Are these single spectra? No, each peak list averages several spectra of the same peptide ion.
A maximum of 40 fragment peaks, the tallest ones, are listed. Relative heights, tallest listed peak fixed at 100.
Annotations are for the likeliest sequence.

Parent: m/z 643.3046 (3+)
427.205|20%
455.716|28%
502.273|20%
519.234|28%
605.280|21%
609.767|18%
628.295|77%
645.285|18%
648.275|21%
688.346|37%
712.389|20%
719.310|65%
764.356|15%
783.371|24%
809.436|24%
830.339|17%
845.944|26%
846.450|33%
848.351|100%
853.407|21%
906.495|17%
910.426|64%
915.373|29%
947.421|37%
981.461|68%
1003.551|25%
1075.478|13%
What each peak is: 427.205 (b8(2+)); 455.716 (b9(2+)); 519.234 (y5); 628.295 (b5); 648.275 (y6); 719.310 (y7); 764.356 (b7-H2O); 830.339 (y8-H2O); 848.351 (y8); 853.407 (b8); 910.426 (b9); 947.421 (y9); 981.461 (b10); 1075.478 (y11)
Hits:
  RVENEPGAGAVEAEN[Deamidated]GAEK 0.90
Modifications: deamidation on N15 | Formula: C78H126N24O33 | Calculated mass: 1926.8919 Da | Share of listed intensity explained: 65% | Order taken from the database: R1-E5, P6-A8, N15-K19

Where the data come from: This one is from Zea mays. Fragment ions were generated by CID.